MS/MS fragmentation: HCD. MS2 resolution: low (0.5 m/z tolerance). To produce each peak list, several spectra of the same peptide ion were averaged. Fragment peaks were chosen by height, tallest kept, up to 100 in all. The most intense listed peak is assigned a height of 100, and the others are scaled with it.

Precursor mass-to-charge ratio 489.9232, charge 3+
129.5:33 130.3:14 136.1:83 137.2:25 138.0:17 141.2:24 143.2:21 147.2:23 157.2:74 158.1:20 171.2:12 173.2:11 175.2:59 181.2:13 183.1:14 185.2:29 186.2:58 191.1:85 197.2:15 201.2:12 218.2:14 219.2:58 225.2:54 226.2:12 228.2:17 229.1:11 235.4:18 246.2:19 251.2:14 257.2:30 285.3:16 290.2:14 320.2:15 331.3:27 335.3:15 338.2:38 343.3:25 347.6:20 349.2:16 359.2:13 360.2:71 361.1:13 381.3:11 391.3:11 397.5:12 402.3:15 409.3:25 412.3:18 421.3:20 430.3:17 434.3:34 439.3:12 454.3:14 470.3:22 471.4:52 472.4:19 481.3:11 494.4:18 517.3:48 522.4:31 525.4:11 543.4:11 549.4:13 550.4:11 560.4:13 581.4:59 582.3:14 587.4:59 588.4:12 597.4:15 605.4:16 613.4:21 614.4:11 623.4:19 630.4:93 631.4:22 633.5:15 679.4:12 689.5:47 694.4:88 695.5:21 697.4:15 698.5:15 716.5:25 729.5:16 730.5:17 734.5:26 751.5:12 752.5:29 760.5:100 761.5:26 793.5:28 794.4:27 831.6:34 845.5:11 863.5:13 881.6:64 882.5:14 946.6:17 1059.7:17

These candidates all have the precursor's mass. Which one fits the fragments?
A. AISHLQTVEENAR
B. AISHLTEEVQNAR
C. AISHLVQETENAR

The answer is AISHLTEEVQNAR, option B. Matched b and y ions: 11 for A, 15 for B and 10 for C.

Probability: 0.99
Labelled peaks: y1-H2O or a2 (157.2), y3 (360.2), b8 (881.6), y1 (175.2), y5 (587.4), y4-NH3 (471.4), b5 (522.4), b7 (752.5), b2 (185.2), b7-H2O (734.5), y6 (716.5), y3-NH3 (343.3), b4 (409.3), y4-H2O (470.3), y2 (246.2), y4-NH3 iso1 (472.4), b6 (623.4), a5 (494.4), y8 (946.6), y9 (1059.7), b6-H2O (605.4), b8 iso1 (882.5), b8-H2O (863.5), y3 iso1 (361.1), y5 iso1 (588.4), a4 (381.3), b4-H2O (391.3), y7 (845.5)